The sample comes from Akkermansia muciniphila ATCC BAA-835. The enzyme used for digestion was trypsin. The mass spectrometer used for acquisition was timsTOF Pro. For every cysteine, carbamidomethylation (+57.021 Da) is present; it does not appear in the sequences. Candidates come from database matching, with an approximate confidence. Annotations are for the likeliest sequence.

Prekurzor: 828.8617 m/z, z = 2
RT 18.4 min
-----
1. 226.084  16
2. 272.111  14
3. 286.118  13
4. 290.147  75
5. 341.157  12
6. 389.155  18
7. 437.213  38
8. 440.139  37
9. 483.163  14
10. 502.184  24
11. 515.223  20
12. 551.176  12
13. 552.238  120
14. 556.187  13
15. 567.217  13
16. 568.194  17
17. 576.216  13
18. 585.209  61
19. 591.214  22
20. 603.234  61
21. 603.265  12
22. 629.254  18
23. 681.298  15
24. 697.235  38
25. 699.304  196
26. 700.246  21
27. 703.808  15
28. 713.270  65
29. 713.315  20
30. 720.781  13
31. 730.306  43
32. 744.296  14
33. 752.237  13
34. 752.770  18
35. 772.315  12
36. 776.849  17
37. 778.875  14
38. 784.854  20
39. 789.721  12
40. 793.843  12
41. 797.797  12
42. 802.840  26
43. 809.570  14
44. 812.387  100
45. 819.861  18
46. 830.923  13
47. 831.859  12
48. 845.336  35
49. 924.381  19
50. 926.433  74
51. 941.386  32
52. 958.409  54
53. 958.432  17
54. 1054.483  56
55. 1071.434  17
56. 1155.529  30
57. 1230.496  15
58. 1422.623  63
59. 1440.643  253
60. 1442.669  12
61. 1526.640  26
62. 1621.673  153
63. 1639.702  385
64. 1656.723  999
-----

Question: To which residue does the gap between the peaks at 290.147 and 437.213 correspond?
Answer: For a gap of 147.066, the match is phenylalanine (F), with residue mass 147.068.

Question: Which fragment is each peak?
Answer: 290.147 = y2 +DR, 437.213 = y3 +F, 552.238 = y4 +D, 699.304 = y5 +F, 812.387 = y6 +L, 926.433 = y7 +N, 1054.483 = y8 +Q, 1155.529 = y9 +T, 1440.643 = y12 +NGN, 502.184 = b5, 603.234 = b6 +T, 845.336 = b8 +QN, 958.432 = b9 +L, 681.298 = y5-H2O, 1422.623 = y12-H2O, 713.270 = b7-H2O, 941.386 = b9-NH3, 819.861 = precursor-H2O²⁺, 1656.723 = precursor

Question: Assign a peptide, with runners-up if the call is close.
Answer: SENGNTQNLFDFDR - 99%